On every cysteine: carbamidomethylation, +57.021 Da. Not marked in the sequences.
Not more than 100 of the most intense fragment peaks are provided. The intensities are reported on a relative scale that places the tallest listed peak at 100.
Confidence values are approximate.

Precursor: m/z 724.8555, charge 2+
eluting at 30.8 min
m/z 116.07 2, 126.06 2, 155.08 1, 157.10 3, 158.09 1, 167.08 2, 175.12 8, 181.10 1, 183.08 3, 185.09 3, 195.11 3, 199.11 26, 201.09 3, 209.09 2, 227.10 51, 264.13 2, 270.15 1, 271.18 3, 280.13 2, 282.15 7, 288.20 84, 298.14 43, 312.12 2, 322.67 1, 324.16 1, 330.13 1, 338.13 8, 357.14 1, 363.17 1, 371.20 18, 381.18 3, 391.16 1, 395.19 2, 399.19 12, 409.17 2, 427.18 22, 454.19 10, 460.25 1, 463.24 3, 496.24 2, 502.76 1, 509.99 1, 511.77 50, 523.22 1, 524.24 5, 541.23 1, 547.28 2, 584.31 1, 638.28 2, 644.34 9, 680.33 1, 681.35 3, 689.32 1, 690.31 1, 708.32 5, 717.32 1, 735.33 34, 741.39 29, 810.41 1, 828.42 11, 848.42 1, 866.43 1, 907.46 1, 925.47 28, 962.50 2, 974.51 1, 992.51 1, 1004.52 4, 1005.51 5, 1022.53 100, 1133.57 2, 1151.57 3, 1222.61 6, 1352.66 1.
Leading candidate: PEAEPPSPPSGDLR [99%]
PTMs: none | Precursor error: +1.5 ppm | Share of listed intensity explained: 88% | Protein's organism: Homo sapiens | Measured neutral mass: 1447.696 Da
Labelled peaks:
- 1022.53: y10
- 288.20: y2
- 227.10: b2
- 511.77: y10++
- 298.14: b3
- 741.39: y7
- 925.47: y9
- 199.11: a2
- 427.18: b4
- 371.20: y7++
- 399.19: a4
- 828.42: y8
- 454.19: internal PPSGD
- 644.34: y6
- 175.12: y1
- 282.15: internal PPS
- 1222.61: y12
- 708.32: b7
- 524.24: b5
- 1004.52: y10-H2O
- 463.24: y9++
- 185.09: internal PS
- 201.09: internal EA
- 183.08: internal EA-H2O
- 195.11: internal PP
- 1151.57: y11
- 157.10: internal PS-CO
- 271.18: y2-NH3
- 209.09: b2-H2O
- 312.12: internal EAE-H2O
- 264.13: internal PPS-H2O
- 496.24: a5
- 547.28: y5
- 395.19: internal AEPP
- 409.17: b4-H2O
- 1133.57: y11-H2O
- 280.13: b3-H2O
- 167.08: internal PS-H2O
- 680.33: a7
- 330.13: internal EAE
- 158.09: y1-NH3
- 324.16: internal EPP
- 357.14: internal PSGD
- 907.46: y9-H2O
- 270.15: a3
- 690.31: b7-H2O
- 810.41: y8-H2O
- 502.76: y10-H2O++
- 460.25: y4

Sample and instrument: Sample from Homo sapiens. Proteolytic enzyme: trypsin. Method used for fragmentation: HCD.